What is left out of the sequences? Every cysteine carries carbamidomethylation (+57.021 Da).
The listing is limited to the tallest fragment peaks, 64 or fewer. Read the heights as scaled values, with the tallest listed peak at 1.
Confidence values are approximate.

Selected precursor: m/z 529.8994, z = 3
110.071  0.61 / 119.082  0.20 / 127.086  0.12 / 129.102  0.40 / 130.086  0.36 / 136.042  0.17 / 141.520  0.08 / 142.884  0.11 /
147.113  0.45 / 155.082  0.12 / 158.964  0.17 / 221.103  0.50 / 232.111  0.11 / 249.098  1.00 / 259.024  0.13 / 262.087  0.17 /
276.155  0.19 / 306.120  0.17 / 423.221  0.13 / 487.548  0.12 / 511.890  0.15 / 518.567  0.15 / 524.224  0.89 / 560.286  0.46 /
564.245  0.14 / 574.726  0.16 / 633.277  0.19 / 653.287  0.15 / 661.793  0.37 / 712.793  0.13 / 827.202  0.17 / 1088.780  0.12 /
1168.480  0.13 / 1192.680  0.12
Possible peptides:
- QHGPSTM[+31.9898]EQHFEK, probability 85%
Intensity explained: 70%
Cleavages seen: 7 of 12
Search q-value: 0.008
Order not fixed by the main ion series: Q1-H2, S5-Q9
Peaks accounted for:
ion	m/z
imm H	110.071
int. GP-CO	127.086
y(1)-H2O	129.102
y(1)-NH3	130.086
y(1)	147.113
int. GP	155.082
b(2)-NH3	249.098
y(2)	276.155
b(3)-NH3	306.120
y(3)	423.221
parent-NH3^3	524.224
y(4)	560.286
b(10)-NH3^2	574.726
y(10)^2	633.277
y(11)-NH3^2	653.287
y(11)^2	661.793
b(12)-NH3^2	712.793
y(9)	1168.480

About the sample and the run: The sample is from Xenopus laevis. For digestion, trypsin was used. Measured on Q Exactive.